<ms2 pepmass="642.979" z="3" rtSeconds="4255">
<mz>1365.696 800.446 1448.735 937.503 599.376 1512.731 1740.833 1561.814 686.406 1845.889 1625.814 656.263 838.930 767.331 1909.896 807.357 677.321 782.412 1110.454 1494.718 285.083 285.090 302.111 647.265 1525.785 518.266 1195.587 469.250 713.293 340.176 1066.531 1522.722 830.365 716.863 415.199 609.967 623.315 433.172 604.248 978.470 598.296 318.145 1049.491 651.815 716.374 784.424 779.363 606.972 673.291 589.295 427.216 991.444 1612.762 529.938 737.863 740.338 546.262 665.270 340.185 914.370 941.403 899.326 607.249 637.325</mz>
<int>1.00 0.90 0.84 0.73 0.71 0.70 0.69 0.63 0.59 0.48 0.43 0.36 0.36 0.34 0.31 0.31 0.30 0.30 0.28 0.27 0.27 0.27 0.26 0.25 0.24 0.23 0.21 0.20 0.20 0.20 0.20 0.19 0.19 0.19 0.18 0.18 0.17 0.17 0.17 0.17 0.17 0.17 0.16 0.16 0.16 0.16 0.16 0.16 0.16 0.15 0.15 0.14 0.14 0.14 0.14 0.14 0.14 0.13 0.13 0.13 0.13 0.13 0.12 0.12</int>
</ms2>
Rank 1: WDIM(ox)GLEEHNSPLELK
Match confidence: confident
Explained intensity: 55%; Backbone bonds with an ion: 11 of 15; Measured neutral mass: 1925.915 Da
Marked peaks:
599.376	y5
686.406	y6
800.446	y7
937.503	y8
469.250	y8^2
1066.531	y9
1195.587	y10
598.296	y10^2
1365.696	y12
1512.731	y13
1625.814	y14
1740.833	y15
302.111	b2
415.199	b3
713.293	b12^2
589.295	y10-H2O^2
1448.735	y13-CH4SO
1494.718	y13-H2O
1561.814	y14-CH4SO
656.263	b11-NH3^2
318.145	IM(ox)G internal
340.185	PLE internal
427.216	SPLE internal
433.172	DIM(ox)G internal

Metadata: For digestion, trypsin was used. Tandem mass spectra were obtained on timsTOF Pro.